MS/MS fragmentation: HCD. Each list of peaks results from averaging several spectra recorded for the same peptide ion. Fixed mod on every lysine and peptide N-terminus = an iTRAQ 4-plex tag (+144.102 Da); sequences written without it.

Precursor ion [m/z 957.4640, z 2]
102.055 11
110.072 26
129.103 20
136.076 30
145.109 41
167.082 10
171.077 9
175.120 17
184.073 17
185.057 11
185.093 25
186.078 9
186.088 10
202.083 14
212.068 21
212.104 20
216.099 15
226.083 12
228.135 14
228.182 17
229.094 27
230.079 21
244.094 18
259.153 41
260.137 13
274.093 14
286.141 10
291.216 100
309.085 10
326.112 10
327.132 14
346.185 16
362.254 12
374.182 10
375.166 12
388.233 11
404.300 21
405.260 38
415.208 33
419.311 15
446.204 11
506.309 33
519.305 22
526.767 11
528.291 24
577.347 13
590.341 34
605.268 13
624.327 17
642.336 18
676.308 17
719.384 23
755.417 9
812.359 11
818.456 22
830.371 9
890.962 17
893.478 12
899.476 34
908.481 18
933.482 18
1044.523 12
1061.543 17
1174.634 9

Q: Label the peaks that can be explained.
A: y1 at 291.22, y2 at 405.26, y3 at 519.31, y4 at 590.34, y5 at 719.38, y6 at 818.46, y7 at 933.48, y8 at 1061.54, y9 at 1174.63, b1 at 259.15, b2 at 346.19, y2-NH3 at 388.23, y8-NH3 at 1044.52, b3-H3PO4 at 415.21, b4-H3PO4 at 528.29, b5-H3PO4 at 642.34, b6-H3PO4 at 755.42, p-H3PO4++ at 908.48, imm(E) at 102.06, tag ion at 145.11

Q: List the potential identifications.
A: NSS(+79.97)LNIQDVEANNK
How sure: very strong, 98%

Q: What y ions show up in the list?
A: y1, y2, y3, y4, y5, y6, y7, y8 and y9.